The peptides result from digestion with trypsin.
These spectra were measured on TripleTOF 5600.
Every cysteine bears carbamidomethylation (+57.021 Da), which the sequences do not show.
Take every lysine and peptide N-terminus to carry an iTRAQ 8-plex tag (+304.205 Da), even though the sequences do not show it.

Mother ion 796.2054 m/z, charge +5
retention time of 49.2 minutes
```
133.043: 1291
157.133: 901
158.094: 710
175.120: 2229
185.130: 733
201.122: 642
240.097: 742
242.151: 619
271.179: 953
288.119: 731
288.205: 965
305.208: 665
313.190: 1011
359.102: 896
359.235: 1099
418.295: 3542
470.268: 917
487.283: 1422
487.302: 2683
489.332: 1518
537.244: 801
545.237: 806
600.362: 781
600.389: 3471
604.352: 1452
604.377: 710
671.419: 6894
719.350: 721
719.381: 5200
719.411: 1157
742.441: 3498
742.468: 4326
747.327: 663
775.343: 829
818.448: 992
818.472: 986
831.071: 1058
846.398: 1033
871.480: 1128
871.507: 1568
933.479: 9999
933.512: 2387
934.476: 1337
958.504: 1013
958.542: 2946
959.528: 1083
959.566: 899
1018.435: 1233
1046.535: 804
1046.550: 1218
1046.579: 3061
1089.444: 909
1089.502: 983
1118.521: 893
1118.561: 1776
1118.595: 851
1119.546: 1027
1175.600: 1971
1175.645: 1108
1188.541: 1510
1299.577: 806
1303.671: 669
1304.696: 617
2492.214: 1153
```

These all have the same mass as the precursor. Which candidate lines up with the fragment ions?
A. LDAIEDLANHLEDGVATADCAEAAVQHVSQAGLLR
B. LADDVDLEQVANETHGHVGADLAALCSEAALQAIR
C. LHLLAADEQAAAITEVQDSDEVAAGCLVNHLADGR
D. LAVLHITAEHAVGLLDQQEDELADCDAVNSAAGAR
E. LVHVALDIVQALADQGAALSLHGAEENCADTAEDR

Select B (LADDVDLEQVANETHGHVGADLAALCSEAALQAIR).

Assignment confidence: confident
Explained peaks:
* 933.479 = b6
* 671.419 = y6
* 719.381 = b4
* 742.468 = y7
* 418.295 = b1
* 600.389 = y5
* 1046.579 = b7
* 958.542 = y9
* 487.302 = y4
* 175.120 = y1
* 1175.600 = b8
* 1118.561 = y10
* 871.507 = y8
* 489.332 = b2
* 604.352 = b3
* 934.476 = b6 M+1
* 133.043 = Imm-C(cam)
* 359.235 = y3
* 831.071 = b21(3+)
* 313.190 = int(ALQ)
* 818.448 = b5
* 288.205 = y2
* 271.179 = y2-17
* 470.268 = y4-17
* 157.133 = int(LA-28)
* 185.130 = int(LA)
* 288.119 = int(SEA)
* 158.094 = y1-17
* 1303.671 = b9
* 242.151 = int(LQ)